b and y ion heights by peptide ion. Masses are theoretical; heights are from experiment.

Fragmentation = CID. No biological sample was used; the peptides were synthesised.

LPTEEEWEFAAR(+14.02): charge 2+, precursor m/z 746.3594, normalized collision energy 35
(260.17,4%) = y2|(312.19,4%) = b3|(331.21,7%) = y3|(397.20,1%) = y6 2+|(441.23,5%) = b4|(478.28,21%) = y4|(526.25,1%) = y8 2+|(570.28,10%) = b5|
(590.77,1%) = y9 2+|(607.32,32%) = y5|(641.29,4%) = y10 2+|(689.82,100%) = y11 2+|(699.32,21%) = b6|(793.40,47%) = y6|(885.40,4%) = b7|(922.44,36%) = y7|
(1014.44,8%) = b8|(1051.48,34%) = y8|(1161.51,2%) = b9|(1180.53,18%) = y9|(1232.55,4%) = b10|(1281.57,29%) = y10|(1303.58,4%) = b11|(1378.63,2%) = y11

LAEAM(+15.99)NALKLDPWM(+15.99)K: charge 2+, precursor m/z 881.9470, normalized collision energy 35
(294.15,3%) = y2|(559.31,3%) = y9 2+|(577.28,67%) = y4|(692.31,7%) = y5|(717.32,2%) = b7|(725.37,7%) = y12 2+|(789.89,5%) = y13 2+|(805.39,7%) = y6|
(808.89,5%) = b14 2+|(825.40,2%) = y14 2+|(830.41,5%) = b8|(933.49,8%) = y7|(958.50,2%) = b9|(1046.57,7%) = y8|(1071.59,8%) = b10|(1117.61,2%) = y9|
(1186.61,100%) = b11|(1231.65,3%) = y10|(1469.75,3%) = b13

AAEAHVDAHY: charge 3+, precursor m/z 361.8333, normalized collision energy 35
(143.08,10%) = b2|(182.08,1%) = y1|(302.64,1%) = y5 2+|(371.17,2%) = y6 2+|(390.18,2%) = y3|(406.69,11%) = y7 2+|(451.71,2%) = b9 2+|(471.21,100%) = y8 2+|
(505.20,1%) = y4|(506.73,37%) = y9 2+